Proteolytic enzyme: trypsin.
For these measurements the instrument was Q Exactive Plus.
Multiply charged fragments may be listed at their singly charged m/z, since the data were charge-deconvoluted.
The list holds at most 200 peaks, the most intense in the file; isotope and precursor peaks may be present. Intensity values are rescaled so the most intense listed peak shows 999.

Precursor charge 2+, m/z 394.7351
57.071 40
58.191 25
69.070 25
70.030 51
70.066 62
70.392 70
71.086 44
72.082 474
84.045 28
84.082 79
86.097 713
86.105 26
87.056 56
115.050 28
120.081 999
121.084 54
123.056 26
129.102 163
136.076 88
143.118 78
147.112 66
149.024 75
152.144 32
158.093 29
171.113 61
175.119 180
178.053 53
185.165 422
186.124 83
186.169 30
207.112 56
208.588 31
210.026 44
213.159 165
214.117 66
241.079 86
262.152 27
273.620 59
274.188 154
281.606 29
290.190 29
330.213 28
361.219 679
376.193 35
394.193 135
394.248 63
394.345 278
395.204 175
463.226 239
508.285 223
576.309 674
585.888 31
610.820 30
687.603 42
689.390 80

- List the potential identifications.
  VIISNSR (high, 99%)

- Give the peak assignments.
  {"175.119": "y1", "262.152": "y2", "376.193": "y3", "463.226": "y4", "576.309": "y5", "689.390": "y6", "213.159": "b2", "158.093": "y1-NH3", "185.165": "a2", "72.082": "imm(V)", "86.097": "imm(L/I)", "87.056": "imm(N)", "186.169": "a2 isotope"}